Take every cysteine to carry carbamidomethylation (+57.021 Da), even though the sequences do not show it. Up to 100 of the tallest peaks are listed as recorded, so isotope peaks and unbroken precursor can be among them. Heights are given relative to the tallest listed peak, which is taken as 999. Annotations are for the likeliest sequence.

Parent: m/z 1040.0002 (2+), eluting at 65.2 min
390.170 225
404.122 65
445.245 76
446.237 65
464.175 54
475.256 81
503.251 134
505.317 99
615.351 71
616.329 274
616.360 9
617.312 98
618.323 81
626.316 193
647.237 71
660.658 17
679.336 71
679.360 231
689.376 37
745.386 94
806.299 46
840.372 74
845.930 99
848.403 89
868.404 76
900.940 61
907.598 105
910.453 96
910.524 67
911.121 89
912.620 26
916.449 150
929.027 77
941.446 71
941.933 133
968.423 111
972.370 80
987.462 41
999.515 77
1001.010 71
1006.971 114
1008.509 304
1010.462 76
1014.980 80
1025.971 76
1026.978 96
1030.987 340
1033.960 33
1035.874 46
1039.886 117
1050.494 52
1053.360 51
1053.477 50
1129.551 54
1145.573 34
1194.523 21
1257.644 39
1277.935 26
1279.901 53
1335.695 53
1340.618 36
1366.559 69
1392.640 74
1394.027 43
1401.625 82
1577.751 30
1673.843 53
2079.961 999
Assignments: 1050.49: y10 | 1392.64: y13 | 390.17: b3 | 503.25: b4 | 616.33: b5 | 916.45: b8 | 1145.57: y11-H2O | 900.94: y17-H2O 2+ | 475.26: a4 | 1030.99: prec-H2O 2+
Putative peptide: M(ox)IELLADNINSGNPSSM(ox)LK, probability 90%
Modified residues: oxidation on M1 and oxidation on M17; Explained intensity: 21%; Backbone bonds with an ion: 6 of 18; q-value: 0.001; Source protein: HEAT repeat-containing protein 1 (HEATR1, F1MDU9); Position in protein: 667-685; Taxon: Bos taurus; Precursor neutral mass: 2077.986 Da; Order not fixed by the main ion series: M1-E3, D7-N8, N10-K19

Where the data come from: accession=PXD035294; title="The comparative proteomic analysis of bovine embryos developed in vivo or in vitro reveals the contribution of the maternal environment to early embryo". The material is from Bos taurus. Sample conditions: material: pool of 4 embryos; time: blastocyst. Proteins were subjected to digestion with trypsin. Instrument of acquisition: timsTOF.